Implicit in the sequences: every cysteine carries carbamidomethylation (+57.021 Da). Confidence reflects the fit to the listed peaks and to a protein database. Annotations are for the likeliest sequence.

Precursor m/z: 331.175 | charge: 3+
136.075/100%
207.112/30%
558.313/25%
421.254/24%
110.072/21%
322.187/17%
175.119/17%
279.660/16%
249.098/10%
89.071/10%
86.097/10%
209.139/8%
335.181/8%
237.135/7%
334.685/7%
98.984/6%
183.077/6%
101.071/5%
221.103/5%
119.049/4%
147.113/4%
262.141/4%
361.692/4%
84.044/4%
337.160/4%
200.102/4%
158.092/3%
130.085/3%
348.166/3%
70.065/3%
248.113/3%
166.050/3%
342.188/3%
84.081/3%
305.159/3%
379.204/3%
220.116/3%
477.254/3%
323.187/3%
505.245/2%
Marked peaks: imm(Y) = 136.08, a2+ = 207.11, y4+ = 558.31, y3+ = 421.25, imm(H) = 110.07, y2+ = 322.19, y1+ = 175.12, y4++ = 279.66, internal HV-CO = 209.14, internal HV = 237.14, imm(Q) = 101.07, imm(Q-NH3) = 84.04, internal AQH = 337.16, internal AQ = 200.10, y1-NH3+ = 158.09, y2-NH3+ = 305.16, y6++ = 379.20
Rank 1: AYAQHVFR 99%
Modifications: none | Formula: C46H66N14O11 | Calculated mass: 990.5035 Da | Intensity explained: 72% | Cleavages seen: 5 of 7 | Protein: Recoverin (Rcvrn, P34057) | Protein's organism: Mus musculus | Order not fixed by the main ion series: A1-Y2, A3-Q4

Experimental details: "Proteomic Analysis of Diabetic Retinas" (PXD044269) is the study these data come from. The sample comes from Mus musculus. The sample: strain: C57BL/6J; material: retina; extract: global proteome (no glycan enrichment). The protease used was trypsin. Mass spectrometer: LTQ Orbitrap Velos. Fragmentation method: HCD.